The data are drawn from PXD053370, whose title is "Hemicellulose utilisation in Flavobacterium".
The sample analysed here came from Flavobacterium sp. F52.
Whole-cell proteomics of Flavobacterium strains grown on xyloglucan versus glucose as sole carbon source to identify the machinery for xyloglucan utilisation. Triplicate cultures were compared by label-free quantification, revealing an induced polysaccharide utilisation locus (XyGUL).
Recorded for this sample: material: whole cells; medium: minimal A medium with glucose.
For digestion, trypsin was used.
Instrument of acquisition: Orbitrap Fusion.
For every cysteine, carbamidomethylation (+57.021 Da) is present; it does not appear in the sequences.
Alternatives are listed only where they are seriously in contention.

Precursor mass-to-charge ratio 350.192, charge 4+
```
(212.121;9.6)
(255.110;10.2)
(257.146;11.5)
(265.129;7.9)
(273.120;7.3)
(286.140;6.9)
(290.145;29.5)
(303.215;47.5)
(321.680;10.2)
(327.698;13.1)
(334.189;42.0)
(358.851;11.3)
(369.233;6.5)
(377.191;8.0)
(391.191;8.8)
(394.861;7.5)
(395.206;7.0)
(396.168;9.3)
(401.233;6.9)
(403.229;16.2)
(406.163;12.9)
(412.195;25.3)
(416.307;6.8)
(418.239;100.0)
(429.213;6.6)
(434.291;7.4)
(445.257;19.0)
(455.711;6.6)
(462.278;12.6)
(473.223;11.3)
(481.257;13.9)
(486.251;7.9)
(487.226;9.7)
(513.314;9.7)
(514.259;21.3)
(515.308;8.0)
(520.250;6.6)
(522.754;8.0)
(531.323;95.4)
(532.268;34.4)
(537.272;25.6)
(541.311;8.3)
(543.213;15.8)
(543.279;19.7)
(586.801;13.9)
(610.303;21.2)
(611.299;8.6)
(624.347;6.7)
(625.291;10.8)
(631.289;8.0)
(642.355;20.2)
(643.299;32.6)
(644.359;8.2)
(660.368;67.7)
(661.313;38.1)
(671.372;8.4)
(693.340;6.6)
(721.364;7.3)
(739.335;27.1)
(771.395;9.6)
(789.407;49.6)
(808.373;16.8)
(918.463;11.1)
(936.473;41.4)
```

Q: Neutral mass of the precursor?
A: Applying (m/z − 1.00728) × 4 yields 1396.739 Da.

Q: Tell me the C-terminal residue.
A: K = lysine.

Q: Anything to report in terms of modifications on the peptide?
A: No, nothing to report.

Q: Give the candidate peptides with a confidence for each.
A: KPVHFEEIDRK, probability 99%

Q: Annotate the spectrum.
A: 418.239 y3; 531.323 y4; 660.368 y5; 789.407 y6; 303.215 y2; 936.473 y7; 739.335 PVHFEE internal; 537.272 y8++; 514.259 EIDR internal; 642.355 y5-H2O; 445.257 b4-NH3; 543.213 HFEE internal; 481.257 PVHF internal; 586.801 y9++; 462.278 b4; 918.463 y7-H2O; 321.680 y5-H2O++; 513.314 y4-H2O; 771.395 y6-H2O; 721.364 b6-NH3; 395.206 y6++

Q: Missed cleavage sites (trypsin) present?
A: The count is 1, after R10.

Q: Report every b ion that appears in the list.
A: b4.

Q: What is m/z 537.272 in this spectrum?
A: That's y8++ at m/z 537.272, in other words the last 8 residues (HFEEIDRK), charge 2+.

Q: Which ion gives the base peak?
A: The ion at m/z 418.239 is y3, corresponding to the last 3 residues (DRK), charge 1+.